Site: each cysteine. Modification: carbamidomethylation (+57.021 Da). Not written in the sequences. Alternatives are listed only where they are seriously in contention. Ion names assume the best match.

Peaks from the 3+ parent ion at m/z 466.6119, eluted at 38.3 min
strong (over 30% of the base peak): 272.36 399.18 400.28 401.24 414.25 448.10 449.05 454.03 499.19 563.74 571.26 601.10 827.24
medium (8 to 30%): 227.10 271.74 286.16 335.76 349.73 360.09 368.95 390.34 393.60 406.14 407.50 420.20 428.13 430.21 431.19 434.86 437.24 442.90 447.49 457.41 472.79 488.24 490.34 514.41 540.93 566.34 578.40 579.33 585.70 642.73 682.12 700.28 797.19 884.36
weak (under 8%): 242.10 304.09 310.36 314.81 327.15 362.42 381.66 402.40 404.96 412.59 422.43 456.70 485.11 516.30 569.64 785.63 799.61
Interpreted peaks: 272.36 y2 +PR, 401.24 y3 +E, 571.26 y5 +GL, 286.16 y5^2, 700.28 y6 +E, 797.19 y7 +P, 399.18 y7^2, 472.79 y8^2 +F, 642.73 y11^2 +KIV, 242.10 b2 +IK, 454.03 b4 +IV, 601.10 b5 +F, 349.73 b6^2 +P, 827.24 b7 +E, 414.25 b7^2, 884.36 b8 +G, 442.90 b8^2, 499.19 b9^2 +L, 563.74 b10^2 +E, 437.24 b4-NH3, 490.34 b9-H2O^2, 327.15 a3, 402.40 y3+i
ID: IKIVFPEGLEPR
Probability correct: 0.99
Mods: none
Calculated mass: 1396.8078 Da
Precursor error: +4.3 ppm
Bonds covered: 9 of 11
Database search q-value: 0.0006
Source protein: Phosphate acetyltransferase (C8U37_12332, A0A2T5IBR3)
Taxon: Trichococcus patagoniensis
Residues the ladder does not order: I3-V4, P11-R12

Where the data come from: The sample was sourced from Trichococcus patagoniensis. Sample conditions: strain: DSM 18806T; material: cells; treatment: growth at 30 °C; extract: French press lysate, in-gel tryptic digest; fraction: gel slice c. Digestion was done with trypsin. Tandem mass spectra were obtained on LTQ Orbitrap by means of CID fragmentation. Expect fragment mass errors of up to 0.5 m/z.